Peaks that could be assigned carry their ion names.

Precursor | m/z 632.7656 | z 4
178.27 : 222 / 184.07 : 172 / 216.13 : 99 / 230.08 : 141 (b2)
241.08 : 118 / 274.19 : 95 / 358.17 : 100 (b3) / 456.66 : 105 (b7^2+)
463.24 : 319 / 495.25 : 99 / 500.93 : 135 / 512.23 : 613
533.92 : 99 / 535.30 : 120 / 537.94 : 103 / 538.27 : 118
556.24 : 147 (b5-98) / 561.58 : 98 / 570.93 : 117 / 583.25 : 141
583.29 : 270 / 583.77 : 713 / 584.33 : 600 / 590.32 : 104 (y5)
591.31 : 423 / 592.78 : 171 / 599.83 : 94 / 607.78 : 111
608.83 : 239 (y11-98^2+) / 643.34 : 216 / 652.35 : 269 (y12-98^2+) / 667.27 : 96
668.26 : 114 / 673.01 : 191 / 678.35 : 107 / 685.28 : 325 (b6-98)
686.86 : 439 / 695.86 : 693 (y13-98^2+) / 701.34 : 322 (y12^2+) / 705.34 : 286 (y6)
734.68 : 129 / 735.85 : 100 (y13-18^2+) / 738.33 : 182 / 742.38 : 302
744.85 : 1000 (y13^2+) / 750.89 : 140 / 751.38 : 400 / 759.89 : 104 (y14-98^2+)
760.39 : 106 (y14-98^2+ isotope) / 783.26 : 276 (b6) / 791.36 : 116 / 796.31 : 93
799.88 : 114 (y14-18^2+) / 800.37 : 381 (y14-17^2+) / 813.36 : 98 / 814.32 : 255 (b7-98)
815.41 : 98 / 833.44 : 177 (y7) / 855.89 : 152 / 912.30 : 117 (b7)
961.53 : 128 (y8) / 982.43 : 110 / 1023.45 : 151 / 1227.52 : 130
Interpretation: NDKS(ph)EEEQSSSS(ph)VKKDETNVK (0.50) / NDKS(ph)EEEQSSS(ph)SVKKDETNVK (0.45)
Precursor neutral mass: 2527.033 Da

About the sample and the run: Species listed for the study: Saccharomyces cerevisiae and Homo sapiens. Cells lysed in guanidine HCl, reduced, alkylated with chloroacetamide, trypsin digested, C18 desalted, Fe(III)-IMAC phosphopeptide enrichment; EASY-nLC 1200 C18 nanoLC, Orbitrap Fusion Lumos DDA with HCD and Orbitrap MS2. Sample details: extract: phosphopeptides (Fe(III)-IMAC enrichment). Instrument: Orbitrap Fusion Lumos.